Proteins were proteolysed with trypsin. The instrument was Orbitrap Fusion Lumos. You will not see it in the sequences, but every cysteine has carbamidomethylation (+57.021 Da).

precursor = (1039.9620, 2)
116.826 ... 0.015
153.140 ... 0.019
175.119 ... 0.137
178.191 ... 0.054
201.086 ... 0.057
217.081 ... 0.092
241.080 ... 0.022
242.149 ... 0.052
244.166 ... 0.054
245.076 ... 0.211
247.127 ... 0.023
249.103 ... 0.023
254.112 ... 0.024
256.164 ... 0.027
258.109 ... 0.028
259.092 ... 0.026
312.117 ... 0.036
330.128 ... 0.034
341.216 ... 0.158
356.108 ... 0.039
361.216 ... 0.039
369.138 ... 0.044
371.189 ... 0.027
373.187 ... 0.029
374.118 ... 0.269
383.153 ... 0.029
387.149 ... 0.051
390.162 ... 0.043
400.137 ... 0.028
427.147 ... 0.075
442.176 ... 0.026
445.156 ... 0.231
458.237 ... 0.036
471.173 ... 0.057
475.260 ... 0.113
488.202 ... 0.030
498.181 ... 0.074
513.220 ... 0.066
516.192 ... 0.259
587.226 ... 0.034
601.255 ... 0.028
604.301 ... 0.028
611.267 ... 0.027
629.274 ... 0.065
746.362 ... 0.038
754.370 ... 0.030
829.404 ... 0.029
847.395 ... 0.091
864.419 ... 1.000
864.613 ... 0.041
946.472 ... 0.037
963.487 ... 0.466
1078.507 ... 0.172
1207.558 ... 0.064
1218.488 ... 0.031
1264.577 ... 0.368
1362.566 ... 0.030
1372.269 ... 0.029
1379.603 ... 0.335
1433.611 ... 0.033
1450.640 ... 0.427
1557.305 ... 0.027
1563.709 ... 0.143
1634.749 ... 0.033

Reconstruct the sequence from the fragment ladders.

Given a precursor m/z of 1039.9620 and a charge of 2+, the neutral mass equals 2077.909 Da.

y series (read from the C-terminus; start 19.018, water plus a proton):
y1 175.119: +156.101 = R
y 361.216: +186.097 = a gap, perhaps W, or S + V
y 475.260: +114.044 = N
y 604.301: +129.041 = E
y 864.419: +260.118 = a gap, perhaps L/I + M(+15.99), or P + Y
y 963.487: +99.068 = V
y 1078.507: +115.020 = D
y 1207.558: +129.051 = E
y 1264.577: +57.019 = G
y 1379.603: +115.026 = D
y 1450.640: +71.037 = A
y 1563.709: +113.069 = L/I
y 1634.749: +71.040 = A
Subtract the last y ion from the whole peptide (MH+): 444.17 = a stretch of undetermined residues

From a start of one proton (1.007), the b ions read from the N-terminal end:
b2 245.076: +244.069 = a gap, perhaps D + E, or M(+15.99) + P
b3 374.118: +129.042 = E
b4 445.156: +71.038 = A
b5 516.192: +71.036 = A
b6 629.274: +113.082 = L/I

So far the sequence reads <gap 244.069>EAALADGEDV<gap 260.118>EN<gap 186.097>R, with masses in place of the unread parts. L = Leu or Ile.

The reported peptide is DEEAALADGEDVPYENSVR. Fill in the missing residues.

Gap 244.069 -> DE (244.070)
Gap 260.118 -> PY (260.116)
Gap 186.097 -> SV (186.100)
Calculated mass 2077.908 Da; observed 2077.909 Da.

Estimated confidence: 99%
What each peak is: 175.119 -> y1, 201.086 -> internal-EA, 217.081 -> a2, 241.080 -> internal-EE-H2O, 245.076 -> b2, 256.164 -> internal-AAL, 259.092 -> internal-EE, 312.117 -> internal-EEA-H2O, 330.128 -> internal-EEA, 356.108 -> b3-H2O, 361.216 -> y3, 371.189 -> internal-ALAD, 374.118 -> b3, 390.162 -> internal-PYE, 427.147 -> b4-H2O, 445.156 -> b4, 458.237 -> y4-NH3, 475.260 -> y4, 498.181 -> b5-H2O, 516.192 -> b5, 604.301 -> y5, 611.267 -> b6-H2O, 629.274 -> b6, 847.395 -> y7-NH3, 864.419 -> y7, 963.487 -> y8, 1078.507 -> y9, 1207.558 -> y10, 1264.577 -> y11, 1362.566 -> y12-NH3, 1379.603 -> y12, 1433.611 -> y13-NH3, 1450.640 -> y13, 1563.709 -> y14, 1634.749 -> y15